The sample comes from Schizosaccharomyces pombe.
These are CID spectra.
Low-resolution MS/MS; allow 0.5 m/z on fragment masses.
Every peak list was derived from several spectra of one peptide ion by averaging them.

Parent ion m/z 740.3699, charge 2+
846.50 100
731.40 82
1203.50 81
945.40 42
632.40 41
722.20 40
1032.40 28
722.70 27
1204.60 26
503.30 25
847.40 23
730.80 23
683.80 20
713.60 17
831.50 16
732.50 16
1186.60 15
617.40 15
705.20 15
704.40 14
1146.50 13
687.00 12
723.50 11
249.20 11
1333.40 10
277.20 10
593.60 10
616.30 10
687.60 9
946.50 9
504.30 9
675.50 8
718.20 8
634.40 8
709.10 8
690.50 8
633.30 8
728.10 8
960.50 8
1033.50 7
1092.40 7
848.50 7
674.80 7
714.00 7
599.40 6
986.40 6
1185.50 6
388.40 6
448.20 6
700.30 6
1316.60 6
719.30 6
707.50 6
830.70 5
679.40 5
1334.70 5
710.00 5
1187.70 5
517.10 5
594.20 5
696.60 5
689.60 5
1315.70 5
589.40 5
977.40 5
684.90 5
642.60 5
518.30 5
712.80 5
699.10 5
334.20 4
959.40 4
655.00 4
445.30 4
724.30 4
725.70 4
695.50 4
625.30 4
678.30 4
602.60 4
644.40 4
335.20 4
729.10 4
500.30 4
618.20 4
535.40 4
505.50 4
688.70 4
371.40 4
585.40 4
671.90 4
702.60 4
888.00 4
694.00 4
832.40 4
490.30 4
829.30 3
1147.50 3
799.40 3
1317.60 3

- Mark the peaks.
  y4: 503.30
y5 +E: 632.40
y7 +DV: 846.50
y8 +V: 945.40
y9 +S: 1032.40
y10 +N: 1146.50
y11 +G: 1203.50
y12^2 +Y: 683.80
b2 +IY: 277.20
b3 +G: 334.20
b4 +N: 448.20
b6 +SV: 634.40
b9 +DVE: 977.40
b10 +D: 1092.40
b12 +QI: 1333.40
y7-17: 829.30
y11-18: 1185.50
y11-17: 1186.60
b6-18: 616.30
b9-18: 959.40
b9-17: 960.50
b12-18: 1315.70
b12-17: 1316.60
a2: 249.20
y4+i: 504.30
y5+i: 633.30
y7+i: 847.40
y8+i: 946.50
y9+i: 1033.50
y10+i: 1147.50
y11-17+i: 1187.70
y11+i: 1204.60
b12-17+i: 1317.60

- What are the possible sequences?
  IYGNSVDVEDQIK 0.99